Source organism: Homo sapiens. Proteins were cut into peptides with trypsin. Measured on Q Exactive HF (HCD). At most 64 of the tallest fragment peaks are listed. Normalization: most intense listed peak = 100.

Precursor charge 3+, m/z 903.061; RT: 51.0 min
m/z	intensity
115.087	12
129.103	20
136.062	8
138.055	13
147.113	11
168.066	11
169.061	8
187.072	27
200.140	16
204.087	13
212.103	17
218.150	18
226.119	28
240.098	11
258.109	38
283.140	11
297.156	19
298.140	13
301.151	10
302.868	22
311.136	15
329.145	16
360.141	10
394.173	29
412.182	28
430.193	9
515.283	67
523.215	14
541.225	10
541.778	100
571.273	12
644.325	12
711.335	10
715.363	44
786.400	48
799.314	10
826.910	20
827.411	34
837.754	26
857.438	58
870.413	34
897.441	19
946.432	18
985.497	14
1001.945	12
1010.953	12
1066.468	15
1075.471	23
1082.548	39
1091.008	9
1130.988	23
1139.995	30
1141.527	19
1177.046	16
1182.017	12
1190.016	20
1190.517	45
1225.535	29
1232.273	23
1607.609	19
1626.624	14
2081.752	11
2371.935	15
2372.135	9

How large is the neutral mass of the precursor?
By the relation M = (m/z − 1.00728) × 3, M is 2706.161 Da.

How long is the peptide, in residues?
A total of 26 residues.

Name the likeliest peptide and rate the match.
* EGAATEEEGT(+79.97)PKESEPQAAAEPAEAK 98%

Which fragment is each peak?
147.113 -> y1 | 218.150 -> y2 | 515.283 -> y5 | 644.325 -> y6 | 715.363 -> y7 | 786.400 -> y8 | 857.438 -> y9 | 985.497 -> y10 | 1082.548 -> y11 | 541.778 -> y11^2 | 826.910 -> y16^2 | 1190.016 -> y22^2 | 1225.535 -> y23^2 | 187.072 -> b2 | 258.109 -> b3 | 329.145 -> b4 | 430.193 -> b5 | 129.103 -> y1-H2O | 200.140 -> y2-H2O | 1001.945 -> y19-NH3^2 | 1130.988 -> y21-NH3^2 | 169.061 -> b2-H2O | 240.098 -> b3-H2O | 311.136 -> b4-H2O | 412.182 -> b5-H2O | 541.225 -> b6-H2O | 799.314 -> b8-H2O | 1607.609 -> b15-H2O | 301.151 -> a4 | 226.119 -> int PQ | 297.156 -> int PQA | 298.140 -> int AEP | 360.141 -> int TEE | 571.273 -> int PKESE | 827.411 -> y16^2+i | 1190.517 -> y22^2+i

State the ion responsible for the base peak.
What appears at m/z 541.778 is y11^2, namely the last 11 residues (PQAAAEPAEAK), charge 2+.

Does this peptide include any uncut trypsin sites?
Cleavage was missed after K12, for a total of 1.

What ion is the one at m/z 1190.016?
m/z 1190.016 is identified as y22^2, representing the last 22 residues (TEEEGTPKESEPQAAAEPAEAK), charge 2+.